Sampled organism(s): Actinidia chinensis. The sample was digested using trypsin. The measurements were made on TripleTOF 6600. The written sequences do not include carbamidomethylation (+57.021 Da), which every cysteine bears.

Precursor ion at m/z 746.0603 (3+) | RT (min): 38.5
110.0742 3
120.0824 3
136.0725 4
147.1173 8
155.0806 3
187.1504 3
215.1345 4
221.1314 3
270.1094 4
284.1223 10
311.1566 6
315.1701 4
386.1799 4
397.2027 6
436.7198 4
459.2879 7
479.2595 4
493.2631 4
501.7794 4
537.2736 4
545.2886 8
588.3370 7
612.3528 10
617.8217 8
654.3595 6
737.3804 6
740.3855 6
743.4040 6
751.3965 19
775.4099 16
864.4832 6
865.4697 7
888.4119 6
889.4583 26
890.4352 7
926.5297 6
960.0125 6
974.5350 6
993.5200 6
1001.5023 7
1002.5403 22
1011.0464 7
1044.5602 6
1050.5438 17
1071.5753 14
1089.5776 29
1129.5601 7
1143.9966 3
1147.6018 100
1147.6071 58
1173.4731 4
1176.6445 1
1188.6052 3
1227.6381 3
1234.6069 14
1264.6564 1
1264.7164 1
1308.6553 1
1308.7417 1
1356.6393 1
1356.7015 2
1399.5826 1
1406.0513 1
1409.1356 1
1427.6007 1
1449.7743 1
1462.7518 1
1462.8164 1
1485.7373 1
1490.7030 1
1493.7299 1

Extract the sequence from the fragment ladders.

Taking the precursor at m/z 746.0603 with its charge of 3+, we get a neutral mass of 2235.159 Da.

Reading the y ions from the C-terminus, with water plus a proton (19.018) as the start:
y? 459.2879: +440.2701 = a gap that this step does not resolve
y? 588.3370: +129.0491 = E
y? 751.3965: +163.0595 = Y
y? 864.4832: +113.0867 = L/I
y? 993.5200: +129.0368 = E
y? 1050.5438: +57.0238 = G
y? 1147.6018: +97.0580 = P
Beyond the last y ion, up to the whole peptide (MH+): 1088.56 = a gap that this step does not resolve

For the b series, read from the N-terminus and start from a proton (1.007):
b? 386.1799: +385.1726 = a gap that this step does not resolve
b? 612.3528: +226.1729 = a mass that would fit L/I + L/I
b? 775.4099: +163.0571 = Y
b? 889.4583: +114.0484 = N
b? 1002.5403: +113.0820 = L/I
b? 1089.5776: +87.0373 = S

Reading, N- to C-terminus: [gap 385.1726][gap 226.1729]YNLSPGELYE[gap 440.2701] (unresolved stretches are given as masses). I and L are not distinguished.

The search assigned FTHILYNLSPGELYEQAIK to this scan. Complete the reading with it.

- FTH: calculated 385.175, observed 385.1726
- IL: calculated 226.168, observed 226.1729
- QAIK: calculated 440.275, observed 440.2701
Peptide mass: 2235.158 Da (calculated).

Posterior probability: 99%
Peak assignments: {"imm H": 110.0742, "imm F": 120.0824, "PG internal": 155.0806, "a2": 221.1314, "PGE internal": 284.1223, "b3": 386.1799, "b7-NH3++": 436.7198, "y4": 459.2879, "b8-NH3++": 493.2631, "b8++": 501.7794, "b9++": 545.2886, "y5": 588.3370, "b5": 612.3528, "y11++": 617.8217, "p-NH3+++": 740.3855, "b13++": 743.4040, "y6": 751.3965, "b6": 775.4099, "y7": 864.4832, "b7": 889.4583, "y8": 993.5200, "b8": 1002.5403, "y9": 1050.5438, "b9-H2O": 1071.5753, "b9": 1089.5776, "y10": 1147.6018, "y11": 1234.6069}